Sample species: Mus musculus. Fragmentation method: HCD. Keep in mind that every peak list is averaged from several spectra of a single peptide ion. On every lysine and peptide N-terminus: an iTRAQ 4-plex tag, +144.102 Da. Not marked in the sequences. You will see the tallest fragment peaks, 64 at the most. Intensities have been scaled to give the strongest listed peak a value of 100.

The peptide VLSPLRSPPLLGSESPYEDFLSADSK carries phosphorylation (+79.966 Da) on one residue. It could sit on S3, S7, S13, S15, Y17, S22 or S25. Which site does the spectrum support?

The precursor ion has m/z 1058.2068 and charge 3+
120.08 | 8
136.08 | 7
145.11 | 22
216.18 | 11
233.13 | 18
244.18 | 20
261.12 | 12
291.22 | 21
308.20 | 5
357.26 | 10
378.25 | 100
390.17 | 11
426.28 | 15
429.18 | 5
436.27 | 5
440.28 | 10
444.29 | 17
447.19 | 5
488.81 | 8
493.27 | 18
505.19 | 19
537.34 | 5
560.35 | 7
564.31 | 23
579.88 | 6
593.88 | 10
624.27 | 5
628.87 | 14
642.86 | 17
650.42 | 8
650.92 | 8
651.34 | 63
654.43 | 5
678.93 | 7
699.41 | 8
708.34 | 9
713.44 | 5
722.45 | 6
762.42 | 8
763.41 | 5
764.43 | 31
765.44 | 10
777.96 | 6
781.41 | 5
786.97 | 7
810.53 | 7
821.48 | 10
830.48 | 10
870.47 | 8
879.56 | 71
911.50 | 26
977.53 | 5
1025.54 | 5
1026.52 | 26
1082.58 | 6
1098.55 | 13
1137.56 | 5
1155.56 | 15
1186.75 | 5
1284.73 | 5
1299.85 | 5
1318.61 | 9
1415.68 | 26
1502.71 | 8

The observation of b3 at 444.29, b5 at 654.43 and b6 at 810.53 is consistent with S7 and inconsistent with S3. b10(2+) at 642.86, b7 at 977.53 and y19(2+) at 1098.55 will fit S7 but will not fit S13. The assignment to S7 agrees with b10(2+) at 642.86, y19(2+) at 1098.55 and y12 at 1502.71, while the assignment to S15 does not. So it is S7: VLSPLRS[+79.9663]PPLLGSESPYEDFLSADSK.

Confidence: 0.99
Peak annotations: 378.25 y2 | 879.56 b7-H3PO4 | 651.34 y5 | 764.43 y6 | 1026.52 y8 | 1415.68 y11 | 911.50 y7 | 564.31 y4 | 145.11 intact tag | 291.22 y1 | 244.18 b1 | 505.19 internal PYED | 493.27 y3 | 233.13 internal PY-CO | 444.29 b3 | 642.86 b10(2+) | 426.28 b3-H2O | 1155.56 y9 | 1098.55 y19(2+) | 261.12 internal PY | 216.18 a1 | 390.17 internal PYE | 830.48 b15-H3PO4(2+) | 593.88 b10-H3PO4(2+) | 440.28 b7-H3PO4(2+) | 765.44 y6 M+1 | 357.26 b2 | 708.34 y11(2+) | 870.47 b15-H2O(2+) | 650.92 b11-H3PO4(2+) M+1 | 762.42 b13-H2O(2+) | 488.81 b8-H3PO4(2+) | 650.42 b11-H3PO4(2+) | 1502.71 y12 | 120.08 imm. F | 786.97 b14-H3PO4(2+) | 810.53 b6 | 136.08 imm. Y | 678.93 b12-H3PO4(2+) | 722.45 b13-H3PO4(2+) | 1082.58 b19-H3PO4(2+) | 654.43 b5 | 537.34 b9-H3PO4(2+) | 977.53 b7 | 1025.54 parent-H3PO4(3+) | 1137.56 y9-H2O | 308.20 internal PPL | 1186.75 b10-H3PO4